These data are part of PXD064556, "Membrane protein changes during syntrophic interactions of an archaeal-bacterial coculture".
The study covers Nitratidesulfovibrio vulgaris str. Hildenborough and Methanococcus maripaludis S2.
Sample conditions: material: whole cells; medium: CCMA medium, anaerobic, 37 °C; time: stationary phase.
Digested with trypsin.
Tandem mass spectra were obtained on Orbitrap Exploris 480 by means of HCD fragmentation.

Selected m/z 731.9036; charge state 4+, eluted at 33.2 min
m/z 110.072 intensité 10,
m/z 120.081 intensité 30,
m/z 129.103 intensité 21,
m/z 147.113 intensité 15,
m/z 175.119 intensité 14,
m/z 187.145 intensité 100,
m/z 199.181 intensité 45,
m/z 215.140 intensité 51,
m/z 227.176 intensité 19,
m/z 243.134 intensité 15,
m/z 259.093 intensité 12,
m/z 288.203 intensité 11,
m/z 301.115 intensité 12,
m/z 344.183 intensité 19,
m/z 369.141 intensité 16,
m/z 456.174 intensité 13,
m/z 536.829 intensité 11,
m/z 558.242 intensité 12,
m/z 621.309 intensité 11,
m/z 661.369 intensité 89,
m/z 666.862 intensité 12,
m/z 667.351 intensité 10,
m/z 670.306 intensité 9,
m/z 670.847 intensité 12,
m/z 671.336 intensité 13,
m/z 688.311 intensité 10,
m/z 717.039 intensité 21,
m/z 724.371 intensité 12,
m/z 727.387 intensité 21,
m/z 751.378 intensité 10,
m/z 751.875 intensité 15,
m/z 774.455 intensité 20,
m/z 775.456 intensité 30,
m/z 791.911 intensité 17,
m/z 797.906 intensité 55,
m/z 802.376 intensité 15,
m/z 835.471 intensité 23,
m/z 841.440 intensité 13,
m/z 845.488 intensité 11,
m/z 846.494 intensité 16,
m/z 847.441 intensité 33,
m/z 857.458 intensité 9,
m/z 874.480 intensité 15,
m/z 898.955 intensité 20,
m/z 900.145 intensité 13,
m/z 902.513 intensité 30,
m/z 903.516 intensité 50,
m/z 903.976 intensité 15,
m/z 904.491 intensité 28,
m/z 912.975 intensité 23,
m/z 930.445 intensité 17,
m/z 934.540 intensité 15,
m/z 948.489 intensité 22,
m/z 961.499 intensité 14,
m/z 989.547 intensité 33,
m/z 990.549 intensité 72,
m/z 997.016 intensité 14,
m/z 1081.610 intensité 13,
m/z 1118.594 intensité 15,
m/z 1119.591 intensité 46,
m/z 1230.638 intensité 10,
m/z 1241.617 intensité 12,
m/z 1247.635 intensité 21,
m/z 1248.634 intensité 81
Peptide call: IIEKNKNFIELELVNDDHSLSNLVK 90%
Modified residues: none
Elemental formula: C130H214N34O42
Theoretical neutral mass: 2923.5655 Da
Intensity explained: 18%
Bonds covered: 7 of 24
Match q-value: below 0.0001
From protein: DNA-directed RNA polymerase subunit Rpo11 (rpo11, Q6M0K9)
Position in protein: 6-30
Protein's organism: Methanococcus maripaludis
Measured neutral mass: 2923.585 Da
Matched peaks: y1 147.113; y11 1241.617; y11 2+ 621.309; y12 2+ 670.847; y13 2+ 727.387; y14 2+ 791.911; y16 2+ 912.975; y23 3+ 900.145; b2 227.176; y1-H2O 129.103; y16-H2O 2+ 903.976; a2 199.181; Imm-H 110.072; Imm-F 120.081
Likely also present: TIEESGALPFEIR, 2+, precursor 731.39. Ions: y1 175.119; b2 215.140; y2 288.203; b3 344.183; y5 661.369; y6 774.455; y7 845.488; y8 902.513; y9 989.547; y10 1118.594; y11 1247.635